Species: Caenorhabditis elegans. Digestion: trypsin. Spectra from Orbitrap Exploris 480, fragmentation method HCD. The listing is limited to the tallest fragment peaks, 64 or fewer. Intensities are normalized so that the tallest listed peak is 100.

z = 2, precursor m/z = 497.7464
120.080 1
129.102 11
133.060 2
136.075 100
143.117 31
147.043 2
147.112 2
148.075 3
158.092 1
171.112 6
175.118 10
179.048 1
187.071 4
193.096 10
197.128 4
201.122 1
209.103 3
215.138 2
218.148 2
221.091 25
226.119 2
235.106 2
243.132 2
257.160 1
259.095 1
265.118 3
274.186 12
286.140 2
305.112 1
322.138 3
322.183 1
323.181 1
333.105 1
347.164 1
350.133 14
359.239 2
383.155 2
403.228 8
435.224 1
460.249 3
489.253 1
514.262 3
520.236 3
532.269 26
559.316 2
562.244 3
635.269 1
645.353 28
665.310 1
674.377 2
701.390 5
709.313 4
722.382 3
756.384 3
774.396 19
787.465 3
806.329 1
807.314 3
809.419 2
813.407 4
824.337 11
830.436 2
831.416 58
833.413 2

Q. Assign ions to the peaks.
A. 136.075 (Y immonium), 158.092 (y1-NH3), 175.118 (y1), 187.071 (int(GE)), 193.096 (a2), 215.138 (int(EI-CO)), 221.091 (b2), 243.132 (int(EI)), 257.160 (y2-NH3), 274.186 (y2), 322.138 (a3), 323.181 (y5(2+)), 350.133 (b3), 403.228 (y3), 514.262 (y4-H2O), 532.269 (y4), 645.353 (y5), 756.384 (y6-H2O), 774.396 (y6), 813.407 (y7-H2O), 831.416 (y7)

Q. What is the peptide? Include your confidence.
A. YGEIEEVR
Match probability: 99%
Not ruled out: none found

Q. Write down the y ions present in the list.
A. y1, y2, y3, y4, y5, y6 and y7.

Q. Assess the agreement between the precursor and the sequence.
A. The calculated m/z is 497.7456, so the error is +1.5 ppm.

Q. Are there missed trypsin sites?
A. No missed sites.

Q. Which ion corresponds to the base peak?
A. It is Y immonium at m/z 136.075: the immonium ion of tyrosine.